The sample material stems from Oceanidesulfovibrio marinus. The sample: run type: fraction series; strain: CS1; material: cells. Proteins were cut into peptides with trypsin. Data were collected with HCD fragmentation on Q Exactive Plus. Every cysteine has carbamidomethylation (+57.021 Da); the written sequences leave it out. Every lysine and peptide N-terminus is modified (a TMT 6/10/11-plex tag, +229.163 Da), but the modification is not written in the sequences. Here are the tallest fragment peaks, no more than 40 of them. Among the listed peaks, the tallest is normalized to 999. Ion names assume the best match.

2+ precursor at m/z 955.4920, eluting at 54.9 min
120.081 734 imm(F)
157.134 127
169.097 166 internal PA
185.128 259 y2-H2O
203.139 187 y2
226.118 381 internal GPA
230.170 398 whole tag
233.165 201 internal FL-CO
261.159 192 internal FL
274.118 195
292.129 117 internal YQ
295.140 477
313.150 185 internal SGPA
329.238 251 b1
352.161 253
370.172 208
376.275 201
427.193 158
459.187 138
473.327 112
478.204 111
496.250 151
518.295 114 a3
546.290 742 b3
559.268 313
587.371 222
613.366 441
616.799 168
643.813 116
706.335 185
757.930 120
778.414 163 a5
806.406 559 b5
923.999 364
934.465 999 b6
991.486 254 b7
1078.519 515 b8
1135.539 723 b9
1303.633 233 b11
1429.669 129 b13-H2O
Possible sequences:
- VGCPYQGSGPAGSFLAL, probability 0.99
Molecular formula: C83[13C]4H133N20[15N]O25S
Explained intensity: 65%
Bonds covered: 9 of 16
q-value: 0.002